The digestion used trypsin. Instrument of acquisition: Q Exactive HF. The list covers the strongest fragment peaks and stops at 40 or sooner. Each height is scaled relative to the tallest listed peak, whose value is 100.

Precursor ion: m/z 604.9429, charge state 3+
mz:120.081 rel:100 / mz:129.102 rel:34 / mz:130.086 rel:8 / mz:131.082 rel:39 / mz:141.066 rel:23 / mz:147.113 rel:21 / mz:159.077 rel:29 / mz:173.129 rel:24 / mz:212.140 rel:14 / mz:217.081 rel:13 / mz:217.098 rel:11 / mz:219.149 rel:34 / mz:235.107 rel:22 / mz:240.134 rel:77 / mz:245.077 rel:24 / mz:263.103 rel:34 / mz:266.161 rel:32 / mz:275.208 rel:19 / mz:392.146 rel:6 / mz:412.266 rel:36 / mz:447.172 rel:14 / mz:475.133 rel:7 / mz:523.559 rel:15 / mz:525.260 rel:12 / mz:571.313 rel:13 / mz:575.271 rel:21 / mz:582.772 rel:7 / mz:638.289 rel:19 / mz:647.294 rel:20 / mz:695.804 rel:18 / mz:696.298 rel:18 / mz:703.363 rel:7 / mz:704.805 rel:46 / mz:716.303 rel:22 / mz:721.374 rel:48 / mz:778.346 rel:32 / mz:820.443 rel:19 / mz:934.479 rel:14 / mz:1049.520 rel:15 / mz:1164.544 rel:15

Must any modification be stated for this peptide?
Nope.

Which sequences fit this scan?
GTVFDEDDNVDGHHKK, 0.99

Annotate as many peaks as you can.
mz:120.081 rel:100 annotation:imm F / mz:129.102 rel:34 annotation:y(1)-H2O / mz:130.086 rel:8 annotation:y(1)-NH3 / mz:131.082 rel:39 annotation:a(2) / mz:141.066 rel:23 annotation:b(2)-H2O / mz:147.113 rel:21 annotation:y(1) / mz:159.077 rel:29 annotation:b(2) / mz:173.129 rel:24 annotation:unassigned / mz:212.140 rel:14 annotation:unassigned / mz:217.081 rel:13 annotation:internal-DE-CO / mz:217.098 rel:11 annotation:unassigned / mz:219.149 rel:34 annotation:unassigned / mz:235.107 rel:22 annotation:internal-FD-CO / mz:240.134 rel:77 annotation:b(3)-H2O / mz:245.077 rel:24 annotation:internal-DE / mz:263.103 rel:34 annotation:internal-FD / mz:266.161 rel:32 annotation:internal-HK / mz:275.208 rel:19 annotation:y(2) / mz:392.146 rel:6 annotation:internal-FDE / mz:412.266 rel:36 annotation:y(3) / mz:447.172 rel:14 annotation:internal-DGHH / mz:475.133 rel:7 annotation:internal-DEDD / mz:523.559 rel:15 annotation:unassigned / mz:525.260 rel:12 annotation:y(9)++ / mz:571.313 rel:13 annotation:unassigned / mz:575.271 rel:21 annotation:unassigned / mz:582.772 rel:7 annotation:y(10)++ / mz:638.289 rel:19 annotation:y(11)-H2O++ / mz:647.294 rel:20 annotation:y(11)++ / mz:695.804 rel:18 annotation:y(12)-H2O++ / mz:696.298 rel:18 annotation:y(12)-NH3++ / mz:703.363 rel:7 annotation:y(6)-H2O / mz:704.805 rel:46 annotation:y(12)++ / mz:716.303 rel:22 annotation:unassigned / mz:721.374 rel:48 annotation:y(6) / mz:778.346 rel:32 annotation:y(13)++ / mz:820.443 rel:19 annotation:y(7) / mz:934.479 rel:14 annotation:y(8) / mz:1049.520 rel:15 annotation:y(9) / mz:1164.544 rel:15 annotation:y(10)

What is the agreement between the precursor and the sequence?
The calculated m/z is 604.9431, so the error is -0.3 ppm.

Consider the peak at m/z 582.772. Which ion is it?
The peak at m/z 582.772 belongs to y(10)++, i.e. the last 10 residues (DDNVDGHHKK), charge 2+.